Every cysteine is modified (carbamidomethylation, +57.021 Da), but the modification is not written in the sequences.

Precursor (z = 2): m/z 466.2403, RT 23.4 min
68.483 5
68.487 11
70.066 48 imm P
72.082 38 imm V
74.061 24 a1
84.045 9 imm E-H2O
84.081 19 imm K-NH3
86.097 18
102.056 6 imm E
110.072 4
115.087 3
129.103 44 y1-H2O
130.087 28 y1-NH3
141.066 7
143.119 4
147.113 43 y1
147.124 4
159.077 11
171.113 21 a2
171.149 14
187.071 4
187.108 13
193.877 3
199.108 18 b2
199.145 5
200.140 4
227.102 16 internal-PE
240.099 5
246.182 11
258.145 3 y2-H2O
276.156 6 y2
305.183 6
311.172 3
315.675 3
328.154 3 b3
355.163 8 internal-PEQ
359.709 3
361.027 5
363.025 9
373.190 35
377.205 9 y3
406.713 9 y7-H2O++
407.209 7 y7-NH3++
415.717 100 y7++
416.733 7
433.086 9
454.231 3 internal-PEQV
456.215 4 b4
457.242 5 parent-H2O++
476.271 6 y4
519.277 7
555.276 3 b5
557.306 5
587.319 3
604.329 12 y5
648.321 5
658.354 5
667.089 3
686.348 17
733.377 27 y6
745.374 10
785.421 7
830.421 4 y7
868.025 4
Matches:
1) TPEQVTEK | high, 99%
Elemental formula: C39H66N10O16
Mass error: +0.2 ppm
Backbone bonds with an ion: 7 of 7
Protein match: Acid sugar phosphatase (nagD, Q99VE8)
Position in protein: 49-56
Observed mass: 930.466 Da
Residues whose order the peaks leave open: none

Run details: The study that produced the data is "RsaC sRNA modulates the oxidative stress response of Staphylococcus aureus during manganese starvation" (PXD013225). Sample from Staphylococcus aureus. Experimental condition: material: cytoplasmic proteins; method: label-free nanoLC-MS/MS. Proteins were cut into peptides with trypsin.